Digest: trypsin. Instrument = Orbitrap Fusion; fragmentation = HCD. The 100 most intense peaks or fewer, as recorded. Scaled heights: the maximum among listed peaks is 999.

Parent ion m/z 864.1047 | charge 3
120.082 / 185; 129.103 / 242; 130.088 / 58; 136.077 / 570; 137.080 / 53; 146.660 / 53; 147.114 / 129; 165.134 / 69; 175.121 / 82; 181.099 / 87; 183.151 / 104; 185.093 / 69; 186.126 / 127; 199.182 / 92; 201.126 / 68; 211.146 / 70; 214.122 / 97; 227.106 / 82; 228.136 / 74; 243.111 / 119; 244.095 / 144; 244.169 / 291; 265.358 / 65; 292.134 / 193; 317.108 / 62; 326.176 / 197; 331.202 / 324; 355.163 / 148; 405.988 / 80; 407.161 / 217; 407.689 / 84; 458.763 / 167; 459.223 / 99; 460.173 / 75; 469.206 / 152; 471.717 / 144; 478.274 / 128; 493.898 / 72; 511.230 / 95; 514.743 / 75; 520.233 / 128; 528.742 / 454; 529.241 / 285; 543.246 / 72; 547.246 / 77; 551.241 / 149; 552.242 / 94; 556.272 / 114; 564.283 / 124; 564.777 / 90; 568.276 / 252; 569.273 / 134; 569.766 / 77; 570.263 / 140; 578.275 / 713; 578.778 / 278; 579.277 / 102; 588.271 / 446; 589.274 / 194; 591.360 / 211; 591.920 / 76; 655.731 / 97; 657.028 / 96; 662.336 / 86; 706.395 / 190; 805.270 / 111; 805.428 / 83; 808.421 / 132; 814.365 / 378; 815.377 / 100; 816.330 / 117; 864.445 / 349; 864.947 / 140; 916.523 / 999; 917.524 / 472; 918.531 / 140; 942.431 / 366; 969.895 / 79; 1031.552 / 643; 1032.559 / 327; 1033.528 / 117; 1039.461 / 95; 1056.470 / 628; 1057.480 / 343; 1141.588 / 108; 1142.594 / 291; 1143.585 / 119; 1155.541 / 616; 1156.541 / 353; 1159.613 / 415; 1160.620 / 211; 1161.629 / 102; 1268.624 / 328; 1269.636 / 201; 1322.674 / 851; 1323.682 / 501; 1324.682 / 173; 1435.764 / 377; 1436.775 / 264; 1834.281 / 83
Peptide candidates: {"KTNDEPEQNVIYQDPIDLFSPK": 0.99}
Modified residues: none
Formula: C115H176N28O40
Share of listed intensity explained: 82%
Cleavages seen: 16 of 21
Measured neutral mass: 2589.292 Da
Stretches of unproven order: K1-D4, P6-E7, P15-I16
Assignments:
| m/z | ion |
|---|---|
| 120.08 | imm(F) |
| 129.10 | y1-H2O |
| 130.09 | y1-NH3 |
| 136.08 | imm(Y) |
| 137.08 | imm(Y) 13C |
| 147.11 | y1 |
| 183.15 | int PI-CO |
| 185.09 | int SP |
| 186.13 | int NV-CO |
| 211.15 | int PI |
| 214.12 | int NV |
| 227.11 | int EP |
| 243.11 | int QN |
| 244.10 | int QD |
| 244.17 | y2 |
| 292.13 | int YQ |
| 326.18 | int DPI |
| 331.20 | y3 |
| 355.16 | int PEQ |
| 407.16 | int YQD |
| 407.69 | b7 2+ |
| 458.76 | y8 2+ |
| 459.22 | b4 |
| 460.17 | int TNDE |
| 469.21 | int PEQN |
| 471.72 | b8 2+ |
| 478.27 | y4 |
| 520.23 | b9-NH3 2+ |
| 528.74 | b9 2+ |
| 529.24 | b9 2+ 13C |
| 568.28 | int PEQNV |
| 569.77 | b10-NH3 2+ |
| 570.26 | b5-H2O |
| 578.28 | b10 2+ |
| 578.78 | b10 2+ 13C |
| 579.28 | b10 2+ 13C2 |
| 588.27 | b5 |
| 589.27 | b5 13C |
| 591.36 | y5 |
| 706.40 | y6 |
| 814.37 | b7 |
| 916.52 | y8 |
| 917.52 | y8 13C |
| 918.53 | y8 13C2 |
| 942.43 | b8 |
| 1031.55 | y9 |
| 1032.56 | y9 13C |
| 1056.47 | b9 |
| 1057.48 | b9 13C |
| 1141.59 | y10-H2O |
| 1142.59 | y10-NH3 |
| 1155.54 | b10 |
| 1156.54 | b10 13C |
| 1159.61 | y10 |
| 1160.62 | y10 13C |
| 1161.63 | y10 13C2 |
| 1268.62 | b11 |
| 1269.64 | b11 13C |
| 1322.67 | y11 |
| 1323.68 | y11 13C |
| 1324.68 | y11 13C2 |
| 1435.76 | y12 |
| 1436.78 | y12 13C |